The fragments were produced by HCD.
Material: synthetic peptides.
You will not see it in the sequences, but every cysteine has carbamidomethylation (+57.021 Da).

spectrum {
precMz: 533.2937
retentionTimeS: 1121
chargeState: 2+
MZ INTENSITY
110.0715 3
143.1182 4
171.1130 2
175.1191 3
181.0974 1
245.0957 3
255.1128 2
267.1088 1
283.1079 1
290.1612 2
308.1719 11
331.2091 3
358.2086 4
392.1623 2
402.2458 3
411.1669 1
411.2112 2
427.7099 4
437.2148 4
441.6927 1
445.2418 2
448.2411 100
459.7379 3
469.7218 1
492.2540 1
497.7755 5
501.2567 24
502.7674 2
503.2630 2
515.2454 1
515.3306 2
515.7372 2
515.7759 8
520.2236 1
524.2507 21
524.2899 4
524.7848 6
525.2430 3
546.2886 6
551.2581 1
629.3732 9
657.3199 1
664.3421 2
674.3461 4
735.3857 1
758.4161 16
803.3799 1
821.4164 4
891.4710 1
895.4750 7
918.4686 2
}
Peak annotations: 110.0715 H immonium, 143.1182 a2, 171.1130 b2, 175.1191 y1, 267.1088 internal HE, 290.1612 b3-H2O, 308.1719 b3, 331.2091 y3, 402.2458 y4, 437.2148 b4, 448.2411 y8^2, 497.7755 y9^2, 515.3306 y5, 524.2899 precursor-H2O^2, 524.7848 precursor-NH3^2, 551.2581 b5, 629.3732 y6, 664.3421 b6, 735.3857 b7, 758.4161 y7, 891.4710 b9, 895.4750 y8
Rank 1: AVHENLAGVR [confident, 99%]
Mods: none; Calculated mass: 1064.5727 Da; Error: +0.1 ppm; Intensity explained: 63%; Backbone bonds with an ion: 8 of 9; Precursor neutral mass: 1064.573 Da